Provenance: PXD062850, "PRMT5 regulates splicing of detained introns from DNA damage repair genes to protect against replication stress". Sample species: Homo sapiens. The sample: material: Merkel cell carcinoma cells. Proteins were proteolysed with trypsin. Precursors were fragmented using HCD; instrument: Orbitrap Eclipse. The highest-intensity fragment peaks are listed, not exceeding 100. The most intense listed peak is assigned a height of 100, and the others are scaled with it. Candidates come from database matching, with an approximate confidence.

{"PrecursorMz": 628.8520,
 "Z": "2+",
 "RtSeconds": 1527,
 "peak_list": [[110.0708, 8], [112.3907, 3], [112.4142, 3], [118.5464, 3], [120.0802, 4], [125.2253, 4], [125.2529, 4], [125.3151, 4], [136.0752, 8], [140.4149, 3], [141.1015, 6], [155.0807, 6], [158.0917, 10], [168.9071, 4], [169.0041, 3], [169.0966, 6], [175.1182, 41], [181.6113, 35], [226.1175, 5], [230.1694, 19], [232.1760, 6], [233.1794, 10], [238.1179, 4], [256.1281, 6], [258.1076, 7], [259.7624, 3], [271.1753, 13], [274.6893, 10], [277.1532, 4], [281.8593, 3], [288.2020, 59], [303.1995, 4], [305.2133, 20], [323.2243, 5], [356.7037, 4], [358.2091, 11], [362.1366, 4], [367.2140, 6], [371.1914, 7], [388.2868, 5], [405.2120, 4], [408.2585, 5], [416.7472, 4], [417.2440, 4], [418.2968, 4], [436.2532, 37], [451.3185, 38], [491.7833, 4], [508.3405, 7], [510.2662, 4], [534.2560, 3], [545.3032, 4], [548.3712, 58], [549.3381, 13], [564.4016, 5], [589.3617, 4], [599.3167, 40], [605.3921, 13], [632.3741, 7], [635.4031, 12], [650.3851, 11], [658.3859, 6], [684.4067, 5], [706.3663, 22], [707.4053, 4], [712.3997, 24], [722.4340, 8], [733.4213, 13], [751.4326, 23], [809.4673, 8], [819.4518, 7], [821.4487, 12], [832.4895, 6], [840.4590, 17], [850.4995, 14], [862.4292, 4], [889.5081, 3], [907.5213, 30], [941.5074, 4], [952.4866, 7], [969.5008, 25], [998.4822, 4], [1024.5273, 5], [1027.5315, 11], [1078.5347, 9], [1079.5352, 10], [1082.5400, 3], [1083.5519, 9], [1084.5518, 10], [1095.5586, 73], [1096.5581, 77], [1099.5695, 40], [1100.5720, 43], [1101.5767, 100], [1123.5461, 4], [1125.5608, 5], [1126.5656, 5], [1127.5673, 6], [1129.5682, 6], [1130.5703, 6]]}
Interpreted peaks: 175.1182: y1+ +R; 288.2020: y2+ +L; 417.2440: y3+ +E; 545.3032: y4+ +Q; 658.3859: y5+ +I; 821.4487: y6+ +Y; 436.2532: b1+ +[+304.2071]-M; 599.3167: b2+ +Y; 712.3997: b3+ +I; 840.4590: b4+ +Q; 969.5008: b5+ +E; 158.0917: y1-NH3+; 271.1753: y2-NH3+; 408.2585: a1+; 684.4067: a3+; 941.5074: a5+; 371.1914: int IQE; 405.2120: int YIQ; 534.2560: int YIQE; 136.0752: Imm-Y; 305.2133: whole tag
Peptide candidates:
1. [+304.2071]-MYIQELR [99%]
Modified residues: a TMTpro tag on the N-terminus; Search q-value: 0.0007; Protein match: Protein diaphanous homolog 1 (DIAPH1, O60610); Protein positions: 147-153; Organism: Homo sapiens; Peptide ends: one end was not made by the enzyme